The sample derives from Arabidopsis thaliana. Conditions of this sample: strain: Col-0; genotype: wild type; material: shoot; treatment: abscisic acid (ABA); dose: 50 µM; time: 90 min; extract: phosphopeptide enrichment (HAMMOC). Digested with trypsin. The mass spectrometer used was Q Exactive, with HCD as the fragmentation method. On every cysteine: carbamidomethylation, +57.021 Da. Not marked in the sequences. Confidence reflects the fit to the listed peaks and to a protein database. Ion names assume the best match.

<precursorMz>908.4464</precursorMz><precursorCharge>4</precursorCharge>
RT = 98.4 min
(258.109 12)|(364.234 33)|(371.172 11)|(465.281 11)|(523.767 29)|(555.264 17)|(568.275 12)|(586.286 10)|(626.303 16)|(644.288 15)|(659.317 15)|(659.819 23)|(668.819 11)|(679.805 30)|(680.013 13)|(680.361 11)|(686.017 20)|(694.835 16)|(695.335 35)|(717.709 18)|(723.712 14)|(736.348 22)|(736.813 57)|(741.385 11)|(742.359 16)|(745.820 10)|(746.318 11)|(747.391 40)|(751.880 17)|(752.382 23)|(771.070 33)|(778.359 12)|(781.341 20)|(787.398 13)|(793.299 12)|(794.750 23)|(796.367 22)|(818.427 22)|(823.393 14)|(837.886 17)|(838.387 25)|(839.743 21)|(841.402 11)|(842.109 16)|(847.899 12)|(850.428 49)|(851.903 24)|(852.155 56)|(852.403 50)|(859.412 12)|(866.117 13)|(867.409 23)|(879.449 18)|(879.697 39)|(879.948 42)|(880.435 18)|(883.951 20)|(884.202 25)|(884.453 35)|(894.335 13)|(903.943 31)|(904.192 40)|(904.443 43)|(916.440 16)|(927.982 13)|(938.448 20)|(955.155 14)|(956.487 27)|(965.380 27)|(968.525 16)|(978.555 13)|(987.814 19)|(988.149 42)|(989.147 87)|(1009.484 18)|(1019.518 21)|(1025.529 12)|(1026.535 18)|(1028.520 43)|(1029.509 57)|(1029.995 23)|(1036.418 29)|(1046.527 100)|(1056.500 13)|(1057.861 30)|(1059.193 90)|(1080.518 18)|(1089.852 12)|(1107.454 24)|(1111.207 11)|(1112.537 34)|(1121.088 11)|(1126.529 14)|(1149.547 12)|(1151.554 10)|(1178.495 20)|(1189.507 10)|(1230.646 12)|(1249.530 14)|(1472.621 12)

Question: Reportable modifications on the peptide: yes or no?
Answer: Yes. To report: phosphorylation on S30.

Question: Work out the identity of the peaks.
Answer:
m/z 555.26: y5
m/z 626.30: y6 +A
m/z 793.30: y7 +S[Phospho]
m/z 894.34: y8 +T
m/z 965.38: y9 +A
m/z 1036.42: y10 +A
m/z 1107.45: y11 +A
m/z 1178.50: y12 +A
m/z 1249.53: y13 +A
m/z 859.41: y27^3
m/z 1089.85: y33^3
m/z 851.90: y34^4 +H
m/z 364.23: b3 +LLH
m/z 465.28: b4 +T
m/z 741.39: b6 +FE
m/z 968.53: b8 +NI
m/z 787.40: b14^2
m/z 927.98: b17^2 +PAI
m/z 1028.52: b19^2 +NS
m/z 686.02: b19^3
m/z 723.71: b20^3 +I
m/z 747.39: b21^3 +A
m/z 771.07: b22^3 +A
m/z 794.75: b23^3 +A
m/z 818.43: b24^3 +A
m/z 842.11: b25^3 +A
m/z 796.37: y8-H3PO4
m/z 867.41: y9-H3PO4
m/z 938.45: y10-H3PO4
m/z 1009.48: y11-H3PO4
m/z 1080.52: y12-H3PO4
m/z 1151.55: y13-H3PO4
m/z 1019.52: b19-H2O^2
m/z 883.95: prec-H3PO4^4
m/z 903.94: prec-H2O^4
m/z 904.19: prec-NH3^4
m/z 852.16: y34^4 M+1
m/z 852.40: y34^4 M+2
m/z 884.20: prec-H3PO4^4 M+1
m/z 884.45: prec-H3PO4^4 M+2
m/z 904.44: prec-NH3^4 M+1

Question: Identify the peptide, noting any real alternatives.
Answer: LLHTFENISSESSKPAINSIAAAAAAAATS[Phospho]AGHADR [highly likely, 95%]